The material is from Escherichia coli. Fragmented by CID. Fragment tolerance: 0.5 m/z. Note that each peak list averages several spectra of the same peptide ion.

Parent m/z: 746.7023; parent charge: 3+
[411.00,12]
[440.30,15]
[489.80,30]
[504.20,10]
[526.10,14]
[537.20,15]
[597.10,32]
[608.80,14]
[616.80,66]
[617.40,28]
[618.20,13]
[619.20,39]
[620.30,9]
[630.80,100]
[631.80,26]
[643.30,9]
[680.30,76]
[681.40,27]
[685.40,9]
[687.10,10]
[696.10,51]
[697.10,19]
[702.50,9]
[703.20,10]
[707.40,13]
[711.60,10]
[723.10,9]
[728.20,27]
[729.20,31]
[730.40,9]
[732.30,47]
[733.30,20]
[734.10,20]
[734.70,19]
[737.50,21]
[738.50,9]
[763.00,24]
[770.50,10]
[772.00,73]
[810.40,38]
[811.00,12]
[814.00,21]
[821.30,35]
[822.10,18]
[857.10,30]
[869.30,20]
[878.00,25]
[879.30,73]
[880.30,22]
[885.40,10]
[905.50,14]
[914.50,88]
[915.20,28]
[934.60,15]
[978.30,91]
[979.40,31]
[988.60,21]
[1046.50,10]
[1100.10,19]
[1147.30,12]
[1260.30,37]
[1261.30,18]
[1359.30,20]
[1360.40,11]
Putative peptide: Q[-17.0265]DAIDAVEQHGIVFIDEIDK - 0.99
Theoretical neutral mass: 2237.0852 Da | Share of listed intensity explained: 62% | Cleavages seen: 13 of 19 | Source protein: ATP-dependent protease ATPase subunit HslU (hslU, P0A6H5) | Protein positions: 241-260 | Taxon: Escherichia coli
Assigned peaks:
[411.00,12] = b4
[440.30,15] = y7^2
[489.80,30] = y8^2
[504.20,10] = y4
[526.10,14] = b5
[537.20,15] = unknown
[597.10,32] = b6
[608.80,14] = unknown
[616.80,66] = unknown
[617.40,28] = unknown
[618.20,13] = unknown
[619.20,39] = y5
[620.30,9] = y5 13C
[630.80,100] = b12^2
[631.80,26] = unknown
[643.30,9] = y11^2
[680.30,76] = b13^2
[681.40,27] = unknown
[685.40,9] = unknown
[687.10,10] = unknown
[696.10,51] = b7
[697.10,19] = b7 13C
[702.50,9] = unknown
[703.20,10] = unknown
[707.40,13] = y12^2
[711.60,10] = unknown
[723.10,9] = unknown
[728.20,27] = unknown
[729.20,31] = unknown
[730.40,9] = unknown
[732.30,47] = y6
[733.30,20] = y6 13C
[734.10,20] = unknown
[734.70,19] = unknown
[737.50,21] = unknown
[738.50,9] = unknown
[763.00,24] = unknown
[770.50,10] = unknown
[772.00,73] = y13^2
[810.40,38] = b15^2
[811.00,12] = unknown
[814.00,21] = unknown
[821.30,35] = y14^2
[822.10,18] = unknown
[857.10,30] = y15^2
[869.30,20] = unknown
[878.00,25] = unknown
[879.30,73] = y7
[880.30,22] = y7 13C
[885.40,10] = unknown
[905.50,14] = unknown
[914.50,88] = y16^2
[915.20,28] = unknown
[934.60,15] = unknown
[978.30,91] = y8
[979.40,31] = y8 13C
[988.60,21] = unknown
[1046.50,10] = b19^2
[1100.10,19] = unknown
[1147.30,12] = b11
[1260.30,37] = b12
[1261.30,18] = b12 13C
[1359.30,20] = unknown
[1360.40,11] = unknown